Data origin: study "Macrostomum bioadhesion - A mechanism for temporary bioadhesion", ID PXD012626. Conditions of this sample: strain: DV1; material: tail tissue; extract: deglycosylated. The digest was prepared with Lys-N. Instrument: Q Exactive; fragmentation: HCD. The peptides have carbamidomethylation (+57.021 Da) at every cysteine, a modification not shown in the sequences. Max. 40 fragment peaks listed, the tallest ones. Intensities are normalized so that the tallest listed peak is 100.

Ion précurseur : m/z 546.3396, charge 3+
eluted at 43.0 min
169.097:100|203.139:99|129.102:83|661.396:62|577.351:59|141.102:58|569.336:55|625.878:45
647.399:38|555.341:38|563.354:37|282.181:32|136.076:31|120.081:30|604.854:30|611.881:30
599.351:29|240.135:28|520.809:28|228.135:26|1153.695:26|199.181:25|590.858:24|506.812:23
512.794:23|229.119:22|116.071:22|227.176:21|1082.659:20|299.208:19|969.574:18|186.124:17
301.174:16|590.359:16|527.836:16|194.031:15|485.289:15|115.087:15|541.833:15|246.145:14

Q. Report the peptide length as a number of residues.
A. Residue count: 16.

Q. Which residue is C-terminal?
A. Alanine (A)

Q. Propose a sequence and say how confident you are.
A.
1. KAVSNVKEIIAPALLA (99%)

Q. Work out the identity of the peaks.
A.
ion	m/z
y2	203.139
b3	299.208
b6	599.351
b9	969.574
b9^2+	485.289
b10	1082.659
b10^2+	541.833
b11	1153.695
b11^2+	577.351
b12^2+	625.878
b13^2+	661.396
b3-NH3	282.181
b3-H2O^2+	141.102
internal-AP	169.097
internal-II-CO	199.181
internal-II	227.176
internal-APA	240.135

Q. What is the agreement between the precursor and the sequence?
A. The expected m/z is 546.3381, making the error +2.8 ppm.